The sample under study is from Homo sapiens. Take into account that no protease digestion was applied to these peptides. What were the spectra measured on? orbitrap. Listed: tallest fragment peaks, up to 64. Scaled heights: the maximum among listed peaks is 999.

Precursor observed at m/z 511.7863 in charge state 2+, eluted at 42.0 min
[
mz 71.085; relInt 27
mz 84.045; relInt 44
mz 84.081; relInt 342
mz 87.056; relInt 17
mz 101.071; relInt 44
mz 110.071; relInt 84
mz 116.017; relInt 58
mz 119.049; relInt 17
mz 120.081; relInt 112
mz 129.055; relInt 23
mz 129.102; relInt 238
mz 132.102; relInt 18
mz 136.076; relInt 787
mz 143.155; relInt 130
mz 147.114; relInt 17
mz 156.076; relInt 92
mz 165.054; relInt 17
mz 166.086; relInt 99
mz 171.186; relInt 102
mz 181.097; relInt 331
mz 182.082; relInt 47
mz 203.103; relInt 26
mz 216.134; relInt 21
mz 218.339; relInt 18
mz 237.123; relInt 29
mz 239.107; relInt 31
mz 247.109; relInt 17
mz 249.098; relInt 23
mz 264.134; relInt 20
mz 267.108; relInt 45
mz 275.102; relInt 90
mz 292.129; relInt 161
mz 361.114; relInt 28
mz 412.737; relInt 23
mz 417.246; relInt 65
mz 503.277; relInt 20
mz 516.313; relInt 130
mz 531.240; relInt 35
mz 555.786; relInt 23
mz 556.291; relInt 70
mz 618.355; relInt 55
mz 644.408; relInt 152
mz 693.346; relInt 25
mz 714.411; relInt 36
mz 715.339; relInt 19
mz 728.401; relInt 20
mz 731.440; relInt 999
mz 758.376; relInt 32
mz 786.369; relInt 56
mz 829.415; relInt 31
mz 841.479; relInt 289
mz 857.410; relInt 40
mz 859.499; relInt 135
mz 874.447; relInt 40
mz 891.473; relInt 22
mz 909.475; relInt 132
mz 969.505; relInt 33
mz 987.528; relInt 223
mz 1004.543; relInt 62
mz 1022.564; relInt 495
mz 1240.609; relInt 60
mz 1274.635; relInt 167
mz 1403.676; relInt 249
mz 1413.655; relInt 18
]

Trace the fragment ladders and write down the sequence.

The neutral mass is 1021.558 Da for the 2+ precursor at m/z 511.7863.

Series: y; read from: C-terminus; start: water plus a proton (19.018):
y1 132.102: +113.084 = L/I
y3 417.246: +285.144 = a gap that may be E + R, or V + W (this step gives no order)
y4 516.313: +99.067 = V
y5 644.408: +128.095 = K
y6 731.440: +87.032 = S
y7 859.499: +128.059 = Q
Taking the last y ion from MH+ leaves 163.07 = Y

Start at 1.007 (a proton) and follow the b series from the N-terminus:
b2 292.129: +291.122 = a gap that may be Q + Y (this step gives no order)
b? 891.473: +599.344 = an open gap
From the last b ion up to MH+ less water: 113.08 = L/I

Sequence with mass gaps: YQSKV[gap 285.144]L. I and L are not distinguished.

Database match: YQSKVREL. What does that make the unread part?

RE weighs 285.144, for the gap of 285.144.
Calculated mass 1021.556 Da; observed 1021.558 Da.

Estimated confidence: 0.99
Annotated peaks: 132.102 = y1+; 417.246 = y3+; 516.313 = y4+; 644.408 = y5+; 731.440 = y6+; 859.499 = y7+; 292.129 = b2+; 891.473 = b7+; 714.411 = y6-NH3+; 275.102 = b2-NH3+; 874.447 = b7-NH3+; 264.134 = a2+; 503.277 = precursor-NH3++; 1022.564 = precursor+; 216.134 = internal-SK; 84.045 = immonium E-H2O; 84.081 = immonium K-NH3; 101.071 = immonium Q; 136.076 = immonium Y